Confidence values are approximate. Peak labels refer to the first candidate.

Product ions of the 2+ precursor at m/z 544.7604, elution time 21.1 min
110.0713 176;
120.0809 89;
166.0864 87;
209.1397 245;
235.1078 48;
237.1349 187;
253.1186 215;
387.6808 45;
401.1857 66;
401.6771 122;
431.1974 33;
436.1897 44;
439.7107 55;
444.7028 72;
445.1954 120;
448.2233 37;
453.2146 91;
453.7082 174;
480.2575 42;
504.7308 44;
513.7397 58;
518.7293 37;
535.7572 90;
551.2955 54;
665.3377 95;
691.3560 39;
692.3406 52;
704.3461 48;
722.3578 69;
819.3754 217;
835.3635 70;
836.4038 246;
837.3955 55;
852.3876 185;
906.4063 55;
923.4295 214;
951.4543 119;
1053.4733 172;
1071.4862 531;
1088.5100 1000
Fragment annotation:
- 110.0713: imm. H
- 120.0809: imm. F
- 166.0864: y1
- 209.1397: a2
- 235.1078: y2-H2O
- 237.1349: b2
- 253.1186: y2
- 453.2146: b9-H2O^2+
- 453.7082: b9-NH3^2+
- 480.2575: b4
- 535.7572: prec-H2O^2+
- 551.2955: b5
- 665.3377: b6
- 704.3461: b7-H2O
- 722.3578: b7
- 819.3754: b8-NH3
- 835.3635: y8-NH3
- 836.4038: b8
- 852.3876: y8
- 906.4063: b9-NH3
- 923.4295: b9
- 951.4543: y9
- 1088.5100: prec
Candidates:
1. HVKDANGNSF [very high]
Mods: none; Elemental formula: C46H69N15O16; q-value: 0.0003; Residues whose order the peaks leave open: K3-D4

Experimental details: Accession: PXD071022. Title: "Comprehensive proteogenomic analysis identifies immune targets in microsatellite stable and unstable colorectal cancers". The material is from Homo sapiens. Recorded for this sample: material: primary tumor tissue (large intestine); clinical group: colorectal adenocarcinoma; extract: HLA class I peptides (W6/32 immunoprecipitation). These are peptides measured without any protease digest. Mass spectrometer: Orbitrap Ascend.